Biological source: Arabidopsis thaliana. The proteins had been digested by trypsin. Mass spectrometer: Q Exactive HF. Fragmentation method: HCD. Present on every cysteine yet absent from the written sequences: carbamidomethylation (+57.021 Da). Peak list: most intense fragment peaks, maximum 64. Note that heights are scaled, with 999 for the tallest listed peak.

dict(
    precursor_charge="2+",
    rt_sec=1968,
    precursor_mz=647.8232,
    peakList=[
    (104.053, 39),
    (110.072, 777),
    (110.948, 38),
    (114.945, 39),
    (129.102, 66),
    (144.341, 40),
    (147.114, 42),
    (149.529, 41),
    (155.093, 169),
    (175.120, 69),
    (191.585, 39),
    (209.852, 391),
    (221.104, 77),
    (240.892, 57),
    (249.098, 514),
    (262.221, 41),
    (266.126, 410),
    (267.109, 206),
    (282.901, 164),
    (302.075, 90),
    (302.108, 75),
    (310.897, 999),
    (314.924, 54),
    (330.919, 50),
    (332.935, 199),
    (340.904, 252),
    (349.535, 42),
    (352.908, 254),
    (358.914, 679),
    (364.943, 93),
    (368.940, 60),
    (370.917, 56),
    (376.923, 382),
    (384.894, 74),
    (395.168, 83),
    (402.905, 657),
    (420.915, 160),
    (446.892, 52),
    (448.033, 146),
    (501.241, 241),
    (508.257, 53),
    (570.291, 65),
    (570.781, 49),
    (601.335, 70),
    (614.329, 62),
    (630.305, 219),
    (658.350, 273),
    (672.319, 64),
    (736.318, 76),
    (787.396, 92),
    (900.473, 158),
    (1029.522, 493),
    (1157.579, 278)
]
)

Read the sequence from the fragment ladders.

The 2+ precursor at m/z 647.8232 corresponds to a neutral mass of 1293.632 Da.

y ions, from the C-terminus, starting at water plus a proton (19.018):
y1 175.120: +156.102 = R
y 601.335: +426.215 = a stretch that the mass alone does not identify
y 658.350: +57.015 = G
y 787.396: +129.046 = E
y 900.473: +113.077 = L/I
y 1029.522: +129.049 = E
y 1157.579: +128.057 = Q
Subtract the last y ion from the whole peptide (MH+): 137.06 = H

b ions: N-terminus first, starting mass one proton (1.007):
b2 266.126: +265.119 = a gap that may be H + Q (this step gives no order)
b3 395.168: +129.042 = E
b4 508.257: +113.089 = L/I

The steps fix HQELEG[gap 426.215]R, where a mass stands for residues that they leave open. I and L are not distinguished.

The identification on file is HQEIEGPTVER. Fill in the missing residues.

Gap 426.215 -> PTVE (426.211)
Calculated mass 1293.631 Da; observed 1293.632 Da.

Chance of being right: 0.99
Marked peaks:
110.07	immonium H
175.12	y1
249.10	b2-NH3
266.13	b2
395.17	b3
508.26	b4
570.29	y10-H2O²⁺
570.78	y10-NH3²⁺
601.34	y5
658.35	y6
787.40	y7
900.47	y8
1029.52	y9
1157.58	y10